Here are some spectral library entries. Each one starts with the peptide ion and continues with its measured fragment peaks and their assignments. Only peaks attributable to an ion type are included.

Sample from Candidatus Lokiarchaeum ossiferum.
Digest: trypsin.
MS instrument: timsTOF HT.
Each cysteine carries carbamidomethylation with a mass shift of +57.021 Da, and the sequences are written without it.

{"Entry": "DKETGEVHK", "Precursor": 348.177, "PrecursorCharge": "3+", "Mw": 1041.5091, "peaks": [[569.303,1.000,"y5"],[373.170,0.550,"b3"],[670.347,0.368,"y6"],[284.168,0.348,"y2"],[391.194,0.339,"y7-H2O²⁺"],[652.343,0.312,"y6-H2O"],[383.242,0.301,"y3"],[355.163,0.298,"b3-H2O"],[531.239,0.256,"b5"],[643.269,0.238,"b6-NH3"],[513.226,0.177,"b5-H2O"],[400.197,0.171,"y7²⁺"],[551.290,0.163,"y5-H2O"],[455.741,0.162,"y8-NH3²⁺"],[423.199,0.155,"internal GEVH"],[266.159,0.147,"y2-H2O"],[474.223,0.122,"b4"],[642.276,0.118,"b6-H2O"]]}
Certainty: 99%

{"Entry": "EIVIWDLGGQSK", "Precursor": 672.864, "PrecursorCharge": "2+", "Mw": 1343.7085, "peaks": [[890.437,1.000,"y8"],[704.357,0.477,"y7"],[1003.522,0.422,"y9"],[1102.590,0.311,"y10"],[589.331,0.243,"y6"],[342.201,0.236,"b3"],[243.132,0.174,"b2"],[324.189,0.170,"b3-H2O"],[215.136,0.156,"a2"],[476.246,0.154,"y5"],[455.287,0.099,"b4"],[437.272,0.073,"b4-H2O"],[502.263,0.070,"y9²⁺"],[362.200,0.052,"y3"],[873.417,0.037,"y8-NH3"],[437.211,0.033,"y8-NH3²⁺"],[985.504,0.033,"y9-H2O"],[345.176,0.031,"y3-NH3"],[445.720,0.027,"y8²⁺"]]}
Certainty: 99%

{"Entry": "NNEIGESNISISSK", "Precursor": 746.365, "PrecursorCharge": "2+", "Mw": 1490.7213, "peaks": [[1021.516,1.000,"y10"],[358.134,0.577,"b3"],[1134.600,0.427,"y11"],[835.452,0.220,"y8"],[321.174,0.196,"y3"],[229.090,0.181,"b2"],[454.193,0.139,"b4-NH3"],[521.297,0.113,"y5"],[748.420,0.113,"y7"],[471.216,0.105,"b4"],[1004.481,0.077,"y10-NH3"],[964.497,0.063,"y9"],[1263.643,0.056,"y12"],[341.105,0.056,"b3-NH3"],[634.379,0.047,"y6"],[971.435,0.046,"b9"],[737.845,0.033,"p-NH3²⁺"],[657.285,0.031,"b6"],[567.800,0.026,"y11²⁺"]]}
Certainty: 99%

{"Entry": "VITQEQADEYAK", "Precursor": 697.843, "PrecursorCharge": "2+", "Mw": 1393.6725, "peaks": [[953.421,1.000,"y8"],[1182.528,0.954,"y10"],[591.769,0.922,"y10²⁺"],[824.381,0.583,"y7"],[689.338,0.572,"p-NH3²⁺"],[1081.478,0.366,"y9"],[571.307,0.297,"b5"],[688.842,0.265,"p-H2O²⁺"],[625.287,0.234,"y5"],[314.213,0.192,"b3"],[424.254,0.129,"b4-H2O"],[583.250,0.101,"y10-NH3²⁺"],[1064.455,0.099,"y9-NH3"],[381.213,0.099,"y3"],[807.336,0.095,"y7-NH3"],[806.383,0.090,"y7-H2O"],[218.153,0.083,"y2"],[477.217,0.081,"y8²⁺"],[541.242,0.079,"y9²⁺"],[1165.500,0.076,"y10-NH3"]]}
Certainty: 99%